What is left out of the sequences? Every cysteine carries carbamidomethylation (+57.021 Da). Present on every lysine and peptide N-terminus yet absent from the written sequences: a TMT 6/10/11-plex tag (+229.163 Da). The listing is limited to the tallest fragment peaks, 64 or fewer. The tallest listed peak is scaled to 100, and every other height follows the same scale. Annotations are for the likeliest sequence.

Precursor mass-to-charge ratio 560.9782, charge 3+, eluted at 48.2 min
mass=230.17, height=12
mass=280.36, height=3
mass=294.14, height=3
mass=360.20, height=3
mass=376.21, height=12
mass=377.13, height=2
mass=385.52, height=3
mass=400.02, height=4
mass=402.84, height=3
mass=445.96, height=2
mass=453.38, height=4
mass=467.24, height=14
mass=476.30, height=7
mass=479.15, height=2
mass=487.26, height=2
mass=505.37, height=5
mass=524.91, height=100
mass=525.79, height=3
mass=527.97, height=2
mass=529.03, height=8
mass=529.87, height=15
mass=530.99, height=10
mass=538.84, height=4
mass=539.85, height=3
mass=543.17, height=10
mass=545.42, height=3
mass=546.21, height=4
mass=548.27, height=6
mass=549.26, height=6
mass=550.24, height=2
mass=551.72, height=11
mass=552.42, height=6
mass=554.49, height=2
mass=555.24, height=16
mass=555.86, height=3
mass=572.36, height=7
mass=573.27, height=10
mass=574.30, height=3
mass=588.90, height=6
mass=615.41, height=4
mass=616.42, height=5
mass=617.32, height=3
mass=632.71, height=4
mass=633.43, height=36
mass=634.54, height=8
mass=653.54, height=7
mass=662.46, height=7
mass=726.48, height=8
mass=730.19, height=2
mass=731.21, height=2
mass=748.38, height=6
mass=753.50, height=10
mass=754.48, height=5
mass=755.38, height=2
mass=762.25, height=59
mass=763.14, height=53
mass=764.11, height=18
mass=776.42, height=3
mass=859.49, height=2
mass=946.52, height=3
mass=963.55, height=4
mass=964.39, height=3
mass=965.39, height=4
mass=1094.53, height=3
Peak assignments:
376.21 y1
505.37 y2
633.43 y3
748.38 y4
1094.53 y7
467.24 b4^2
524.91 b5^2
588.90 b6^2
653.54 b7^2
487.26 y2-H2O
615.41 y3-H2O
776.42 a3
555.24 parent-H2O^3
377.13 y1+i
634.54 y3+i
Sequence: KCGEDQEK (0.99)
Formula: C62[13C]12H124N15[15N]3O23S | Bond coverage: 5 of 7

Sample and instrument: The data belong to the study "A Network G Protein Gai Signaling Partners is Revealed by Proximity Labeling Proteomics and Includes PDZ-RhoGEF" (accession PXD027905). Sample origin: Homo sapiens. Proteolysis: trypsin. Setup: Orbitrap Fusion, CID. Fragment masses are of low resolution, good to about 0.5 m/z.